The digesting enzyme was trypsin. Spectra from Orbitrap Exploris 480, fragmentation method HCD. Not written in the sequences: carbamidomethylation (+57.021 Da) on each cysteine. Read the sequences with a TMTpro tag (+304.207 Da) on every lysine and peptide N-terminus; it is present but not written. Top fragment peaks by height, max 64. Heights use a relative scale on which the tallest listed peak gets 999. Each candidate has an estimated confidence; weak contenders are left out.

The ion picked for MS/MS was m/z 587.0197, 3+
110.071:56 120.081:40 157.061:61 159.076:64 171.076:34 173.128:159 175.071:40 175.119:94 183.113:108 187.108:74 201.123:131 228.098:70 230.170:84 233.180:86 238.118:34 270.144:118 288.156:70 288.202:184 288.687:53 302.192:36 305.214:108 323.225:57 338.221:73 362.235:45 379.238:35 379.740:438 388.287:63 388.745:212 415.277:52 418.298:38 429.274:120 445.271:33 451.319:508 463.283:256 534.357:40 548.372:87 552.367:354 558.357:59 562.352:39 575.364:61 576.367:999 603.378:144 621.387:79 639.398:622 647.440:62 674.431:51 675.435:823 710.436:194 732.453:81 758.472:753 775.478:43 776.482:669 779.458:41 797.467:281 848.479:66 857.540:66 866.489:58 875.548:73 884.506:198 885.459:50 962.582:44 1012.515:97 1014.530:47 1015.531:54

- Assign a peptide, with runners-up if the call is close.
  GTLVTVSSASTK 99%

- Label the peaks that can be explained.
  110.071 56 unassigned
120.081 40 unassigned
157.061 61 int SS-H2O
159.076 64 int SA
171.076 34 unassigned
173.128 159 int VT-CO
175.071 40 int SS
175.119 94 unassigned
183.113 108 int VT-H2O
187.108 74 int VS
201.123 131 int VT
228.098 70 unassigned
230.170 84 unassigned
233.180 86 unassigned
238.118 34 unassigned
270.144 118 int TVS-H2O
288.156 70 int TVS
288.202 184 unassigned
288.687 53 unassigned
302.192 36 unassigned
305.214 108 whole tag
323.225 57 unassigned
338.221 73 unassigned
362.235 45 b1
379.238 35 unassigned
379.740 438 unassigned
388.287 63 unassigned
388.745 212 unassigned
415.277 52 unassigned
418.298 38 unassigned
429.274 120 unassigned
445.271 33 b2-H2O
451.319 508 y1
463.283 256 b2
534.357 40 y2-H2O
548.372 87 a3
552.367 354 y2
558.357 59 b3-H2O
562.352 39 unassigned
575.364 61 unassigned
576.367 999 b3
603.378 144 unassigned
621.387 79 y3-H2O
639.398 622 y3
647.440 62 a4
674.431 51 unassigned
675.435 823 b4
710.436 194 y4
732.453 81 unassigned
758.472 753 b5-H2O
775.478 43 unassigned
776.482 669 b5
779.458 41 y5-H2O
797.467 281 y5
848.479 66 unassigned
857.540 66 b6-H2O
866.489 58 y6-H2O
875.548 73 b6
884.506 198 y6
885.459 50 unassigned
962.582 44 b7
1012.515 97 unassigned
1014.530 47 unassigned
1015.531 54 unassigned

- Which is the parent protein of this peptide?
  Immunoglobulin gamma-1 heavy chain (P0DOX5), residues 112 to 123.